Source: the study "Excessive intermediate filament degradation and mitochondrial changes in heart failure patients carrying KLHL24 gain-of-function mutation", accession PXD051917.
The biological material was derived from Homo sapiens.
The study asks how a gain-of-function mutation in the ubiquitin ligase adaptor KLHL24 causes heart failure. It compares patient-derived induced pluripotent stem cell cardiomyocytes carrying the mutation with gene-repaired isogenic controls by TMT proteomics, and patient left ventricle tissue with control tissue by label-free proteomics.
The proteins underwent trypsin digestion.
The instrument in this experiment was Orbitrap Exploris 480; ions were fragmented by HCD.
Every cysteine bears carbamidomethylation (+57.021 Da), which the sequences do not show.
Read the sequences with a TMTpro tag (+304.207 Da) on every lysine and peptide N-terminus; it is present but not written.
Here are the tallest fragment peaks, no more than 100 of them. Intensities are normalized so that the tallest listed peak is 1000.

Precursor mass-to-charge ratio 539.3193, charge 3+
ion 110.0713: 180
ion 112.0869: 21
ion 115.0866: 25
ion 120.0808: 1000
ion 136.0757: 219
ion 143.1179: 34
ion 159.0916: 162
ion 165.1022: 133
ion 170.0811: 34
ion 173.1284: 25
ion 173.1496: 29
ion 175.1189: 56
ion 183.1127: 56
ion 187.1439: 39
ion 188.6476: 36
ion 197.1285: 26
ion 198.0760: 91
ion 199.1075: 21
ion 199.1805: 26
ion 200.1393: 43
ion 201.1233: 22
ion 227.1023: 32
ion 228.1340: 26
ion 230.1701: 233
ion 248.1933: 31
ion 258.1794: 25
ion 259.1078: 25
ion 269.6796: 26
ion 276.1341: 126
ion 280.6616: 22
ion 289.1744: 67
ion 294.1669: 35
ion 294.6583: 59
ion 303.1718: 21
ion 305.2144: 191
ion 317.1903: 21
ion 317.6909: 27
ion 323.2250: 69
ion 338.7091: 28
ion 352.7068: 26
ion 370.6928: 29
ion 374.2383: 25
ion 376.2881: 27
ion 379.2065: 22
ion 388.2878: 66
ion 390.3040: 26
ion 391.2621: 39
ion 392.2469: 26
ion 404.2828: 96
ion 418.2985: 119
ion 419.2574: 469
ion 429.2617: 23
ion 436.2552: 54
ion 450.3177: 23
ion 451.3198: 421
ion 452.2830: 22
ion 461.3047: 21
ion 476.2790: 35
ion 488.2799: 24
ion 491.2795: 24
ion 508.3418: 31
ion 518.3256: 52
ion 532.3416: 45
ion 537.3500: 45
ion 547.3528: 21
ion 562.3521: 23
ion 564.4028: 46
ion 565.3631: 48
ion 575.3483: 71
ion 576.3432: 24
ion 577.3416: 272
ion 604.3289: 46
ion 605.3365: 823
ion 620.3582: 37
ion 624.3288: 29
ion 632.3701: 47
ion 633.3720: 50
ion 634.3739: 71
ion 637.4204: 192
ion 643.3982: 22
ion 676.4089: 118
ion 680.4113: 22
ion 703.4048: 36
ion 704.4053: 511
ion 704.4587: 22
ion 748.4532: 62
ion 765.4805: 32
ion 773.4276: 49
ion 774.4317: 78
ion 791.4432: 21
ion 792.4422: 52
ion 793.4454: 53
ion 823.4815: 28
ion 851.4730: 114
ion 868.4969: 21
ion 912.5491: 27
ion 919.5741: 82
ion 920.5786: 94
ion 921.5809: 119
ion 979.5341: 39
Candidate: NWVFQVSK 0.99
Chemical formula: C64[13C]14H120N14[15N]4O18; Theoretical neutral mass: 1614.9379 Da; Explained intensity: 56%; Cleavages seen: 7 of 7; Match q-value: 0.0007; Protein match: E3 ubiquitin-protein ligase HECTD1 (HECTD1, Q9ULT8); Protein positions: 1165-1172; Protein's organism: Homo sapiens; Order not fixed by the main ion series: none
What each peak is: y1 +K 451.3198 | y2^2 +S 269.6796 | y3 +V 637.4204 | y4 +Q 765.4805 | y5 +F 912.5491 | b1 +N 419.2574 | b2 +W 605.3365 | b3 +V 704.4053 | b4 +F 851.4730 | b5 +Q 979.5341 | y4-17 748.4532 | y4-18^2 374.2383 | a1 391.2621 | a2 577.3416 | a3 676.4089 | a4 823.4815 | int QV-28 200.1393 | int QV 228.1340 | int FQ 276.1341 | immonium F 120.0808 | immonium W 159.0916 | tag ion 305.2144